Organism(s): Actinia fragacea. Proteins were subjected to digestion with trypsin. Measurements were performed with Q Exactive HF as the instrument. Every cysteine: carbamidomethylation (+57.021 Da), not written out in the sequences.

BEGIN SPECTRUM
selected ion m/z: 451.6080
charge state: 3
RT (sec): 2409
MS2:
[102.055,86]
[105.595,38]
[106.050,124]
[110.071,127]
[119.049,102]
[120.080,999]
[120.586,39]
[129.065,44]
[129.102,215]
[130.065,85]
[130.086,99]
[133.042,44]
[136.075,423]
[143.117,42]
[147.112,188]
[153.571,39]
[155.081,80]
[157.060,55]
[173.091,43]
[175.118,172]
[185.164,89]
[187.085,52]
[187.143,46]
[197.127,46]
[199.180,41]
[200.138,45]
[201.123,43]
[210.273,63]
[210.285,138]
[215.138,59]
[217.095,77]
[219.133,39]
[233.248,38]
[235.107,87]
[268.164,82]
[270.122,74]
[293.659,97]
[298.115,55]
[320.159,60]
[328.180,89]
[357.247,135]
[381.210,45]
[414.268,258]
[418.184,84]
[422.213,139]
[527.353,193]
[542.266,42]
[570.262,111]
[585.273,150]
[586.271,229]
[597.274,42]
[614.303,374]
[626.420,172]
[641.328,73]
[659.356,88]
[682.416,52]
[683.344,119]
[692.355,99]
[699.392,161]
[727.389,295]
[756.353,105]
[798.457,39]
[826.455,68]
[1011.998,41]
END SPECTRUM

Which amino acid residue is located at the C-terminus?
It is lysine (K).

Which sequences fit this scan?
  CTRPVIVLGPLK: confident

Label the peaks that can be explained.
129.102  y1-H2O
130.086  y1-NH3
133.042  a1
147.112  y1
268.164  int. LGP
357.247  y3
414.268  y4
418.184  b3
527.353  y5
597.274  b5-NH3
614.303  b5
626.420  y6
699.392  a6
727.389  b6
798.457  a7
826.455  b7

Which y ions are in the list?
y1, y3, y4, y5 and y6.